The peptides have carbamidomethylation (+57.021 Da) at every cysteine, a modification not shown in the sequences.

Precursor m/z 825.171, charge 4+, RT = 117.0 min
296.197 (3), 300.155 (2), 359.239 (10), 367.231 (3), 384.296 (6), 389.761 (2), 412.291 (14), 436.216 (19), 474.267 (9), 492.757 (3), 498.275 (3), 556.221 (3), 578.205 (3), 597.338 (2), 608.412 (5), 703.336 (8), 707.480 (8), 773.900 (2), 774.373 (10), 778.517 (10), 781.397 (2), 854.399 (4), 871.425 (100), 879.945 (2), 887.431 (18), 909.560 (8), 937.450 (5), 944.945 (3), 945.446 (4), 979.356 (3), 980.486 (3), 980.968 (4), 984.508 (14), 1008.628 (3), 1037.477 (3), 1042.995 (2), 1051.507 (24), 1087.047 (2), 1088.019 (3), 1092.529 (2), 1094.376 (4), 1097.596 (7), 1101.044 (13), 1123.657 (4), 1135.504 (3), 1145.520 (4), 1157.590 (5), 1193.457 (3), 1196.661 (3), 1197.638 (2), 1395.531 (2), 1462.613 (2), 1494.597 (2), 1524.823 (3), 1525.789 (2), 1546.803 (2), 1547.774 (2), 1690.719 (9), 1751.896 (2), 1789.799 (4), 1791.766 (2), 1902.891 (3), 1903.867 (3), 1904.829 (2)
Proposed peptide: KLGIPVVAMVDTNADPDDIDVIIPANDDAIR plus a sodium ion in place of a proton (+21.982 Da), site not determined
Confidence: good
Peak assignments:
871.425  y8
1051.507  b20^2
436.216  y8^2
984.508  y9
412.291  b4
1101.044  b21^2
774.373  y7
778.517  b8
359.239  y3
474.267  y4
909.560  b9
707.480  b7
703.336  y6
1097.596  y10
384.296  a4
608.412  b6
1157.590  b22^2
937.450  b18^2
945.446  y17^2 13C
1123.657  b11
1145.520  y21^2
854.399  y8-NH3
1088.019  y20^2
367.231  int GIPV
1008.628  b10
296.197  b6-NH3^2
944.945  y17^2
1037.477  y19^2
1196.661  y11
556.221  int PDDID
492.757  y9^2
498.275  int PVVAM
1042.995  b20-NH3^2
1092.529  b21-NH3^2
389.761  b8^2
773.900  b15^2
1546.803  b15
597.338  int PVVAMV
1751.896  y16
300.155  int DAI
879.945  b17^2

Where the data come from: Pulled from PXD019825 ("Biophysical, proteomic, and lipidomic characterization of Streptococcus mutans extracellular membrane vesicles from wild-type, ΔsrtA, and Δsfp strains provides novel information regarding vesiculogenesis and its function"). Species sampled: Streptococcus mutans serotype C. Streptococcus mutans wild type and deletion mutants of sortase A and the 4'-phosphopantetheinyl transferase Sfp were compared. These runs are the proteomes of cytoplasmic membrane preparations from each strain. The design tests how the gene deletions change the membrane proteome. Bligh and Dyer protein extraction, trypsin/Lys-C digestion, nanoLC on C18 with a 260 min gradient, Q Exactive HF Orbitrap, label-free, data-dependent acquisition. Sample details: material: cytoplasmic membrane; medium: Terleckyj defined medium; genotype: wild type. The proteins were cleaved with trypsin. Mass spectrometer: Q Exactive HF.